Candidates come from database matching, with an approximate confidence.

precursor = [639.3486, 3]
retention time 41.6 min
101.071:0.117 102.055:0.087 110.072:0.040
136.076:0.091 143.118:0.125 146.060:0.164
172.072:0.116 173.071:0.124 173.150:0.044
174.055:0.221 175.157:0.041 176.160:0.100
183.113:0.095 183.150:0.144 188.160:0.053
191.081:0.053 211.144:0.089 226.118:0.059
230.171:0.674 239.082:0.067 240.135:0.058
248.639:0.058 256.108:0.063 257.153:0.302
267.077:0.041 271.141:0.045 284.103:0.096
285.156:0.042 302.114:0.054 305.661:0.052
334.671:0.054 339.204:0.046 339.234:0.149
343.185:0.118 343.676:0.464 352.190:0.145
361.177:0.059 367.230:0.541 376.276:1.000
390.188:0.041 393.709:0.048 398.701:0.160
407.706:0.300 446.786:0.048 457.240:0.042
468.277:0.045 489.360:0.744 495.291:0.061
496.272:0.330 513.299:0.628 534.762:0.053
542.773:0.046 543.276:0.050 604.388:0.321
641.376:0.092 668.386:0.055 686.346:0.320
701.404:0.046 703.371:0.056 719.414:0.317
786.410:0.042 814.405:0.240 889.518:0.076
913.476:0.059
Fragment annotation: immonium Q 101.071, immonium E 102.055, immonium H 110.072, internal NG 172.072, intact tag 230.171, b2++ 248.639, internal VNG 271.141, internal NGL 285.156, b3-H2O++ 334.671, a1+ 339.234, b3++ 343.676, b1+ 367.230, y1+ 376.276, b4-H2O++ 398.701, b4++ 407.706, b5++ 457.240, a2+ 468.277, y2+ 489.360, b2+ 496.272, b7++ 542.773, b7++ iso1 543.276, y3+ 604.388, b3+ 686.346, y4-H2O+ 701.404, y4+ 719.414, a4+ 786.410, b4+ 814.405, y6+ 889.518, b5+ 913.476
Top hit: [TMT6plex]-HEW[Trp->Kynurenin]QVNGLDDIK[TMT6plex], probability 0.90
Modifications: a TMT 6/10/11-plex tag on the N-terminus, oxidation to kynurenine on W3 and a TMT 6/10/11-plex tag on K12
Formula: C79[13C]8H136N20[15N]2O26
Precursor error: +1.8 ppm
Explained intensity: 65%
Bonds covered: 11 of 11
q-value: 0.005
Protein match: Cofilin-2 (Cfl2, P45591)
Residues: 133-144
Order not shown by the fragments: none

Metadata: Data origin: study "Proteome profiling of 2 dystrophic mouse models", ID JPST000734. Derived from Mus musculus. The sample: strain: C57BL/6 background; material: tibialis anterior muscle; health: mixed: healthy and Duchenne muscular dystrophy models; time: 16 weeks of age; multiplexed genotypes: wild type, mdx, mdx52 (3 mice each); fraction: IEF fraction 51. The protease here was trypsin. MS/MS on Q Exactive, fragmentation by HCD.